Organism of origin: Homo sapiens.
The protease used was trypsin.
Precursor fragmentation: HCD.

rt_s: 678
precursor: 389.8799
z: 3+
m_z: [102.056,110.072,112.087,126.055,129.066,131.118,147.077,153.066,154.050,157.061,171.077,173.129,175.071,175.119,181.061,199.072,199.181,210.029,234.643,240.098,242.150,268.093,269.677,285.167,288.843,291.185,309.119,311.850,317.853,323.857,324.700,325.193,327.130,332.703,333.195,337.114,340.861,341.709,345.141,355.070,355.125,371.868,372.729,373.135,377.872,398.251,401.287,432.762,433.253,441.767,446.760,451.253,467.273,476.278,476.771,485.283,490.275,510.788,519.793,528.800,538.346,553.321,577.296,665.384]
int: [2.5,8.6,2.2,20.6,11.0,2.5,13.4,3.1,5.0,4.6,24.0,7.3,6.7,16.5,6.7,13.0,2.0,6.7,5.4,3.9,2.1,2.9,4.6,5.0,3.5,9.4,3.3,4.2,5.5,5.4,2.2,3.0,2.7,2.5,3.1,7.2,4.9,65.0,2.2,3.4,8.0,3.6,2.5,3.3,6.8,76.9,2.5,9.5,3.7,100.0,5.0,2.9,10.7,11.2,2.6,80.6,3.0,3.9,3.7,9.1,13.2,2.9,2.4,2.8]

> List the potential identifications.
[Gln->pyro-Glu]-QSSSLTLHRR
How sure: 99%

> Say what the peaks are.
441.767 = y7++, 485.283 = y8++, 398.251 = y6++, 341.709 = y5++, 171.077 = a2, 175.119 = y1, 147.077 = int. SS-CO, 199.072 = b2, 476.278 = y8-H2O++, 432.762 = y7-H2O++, 291.185 = y4++, 528.800 = y9++, 110.072 = immonium H, 355.125 = b4-H2O, 175.071 = int. SS, 181.061 = b2-H2O, 234.643 = y3++, 323.857 = y8+++, 157.061 = int. SS-H2O, 433.253 = y7-NH3++, 519.793 = y9-H2O++, 373.135 = b4, 333.195 = y5-NH3++, 451.253 = y3-NH3, 268.093 = b3-H2O, 665.384 = y5-NH3, 476.771 = y8-NH3++, 332.703 = y5-H2O++, 345.141 = a4, 112.087 = immonium R-NH3